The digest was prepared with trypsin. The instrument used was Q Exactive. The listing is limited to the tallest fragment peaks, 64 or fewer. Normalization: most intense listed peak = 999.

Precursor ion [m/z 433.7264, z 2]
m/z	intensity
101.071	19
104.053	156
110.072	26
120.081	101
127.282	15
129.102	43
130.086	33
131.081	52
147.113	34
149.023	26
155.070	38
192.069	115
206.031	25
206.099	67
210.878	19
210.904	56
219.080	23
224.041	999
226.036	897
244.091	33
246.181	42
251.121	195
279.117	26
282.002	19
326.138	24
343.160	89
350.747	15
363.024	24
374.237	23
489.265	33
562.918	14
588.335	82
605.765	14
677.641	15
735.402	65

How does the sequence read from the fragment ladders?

With m/z 433.7264 and charge 2+, the precursor has a neutral mass of 865.438 Da.

Beginning at water plus a proton (19.018), read the y ions from the C-terminus:
y1 147.113: +128.095 = K
y2 246.181: +99.068 = V
y3 374.237: +128.056 = Q
y4 489.265: +115.028 = D
y5 588.335: +99.070 = V
y6 735.402: +147.067 = F
Intact peptide (MH+) less the final y ion: 131.04 = M

Matched to MFVDQVK, 865.437 Da calc.

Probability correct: 99%
Labelled peaks: 147.113 [y1], 246.181 [y2], 374.237 [y3], 489.265 [y4], 588.335 [y5], 735.402 [y6], 279.117 [b2], 129.102 [y1-H2O], 130.086 [y1-NH3], 251.121 [a2], 343.160 [int. VDQ], 101.071 [immonium Q], 104.053 [immonium M], 120.081 [immonium F]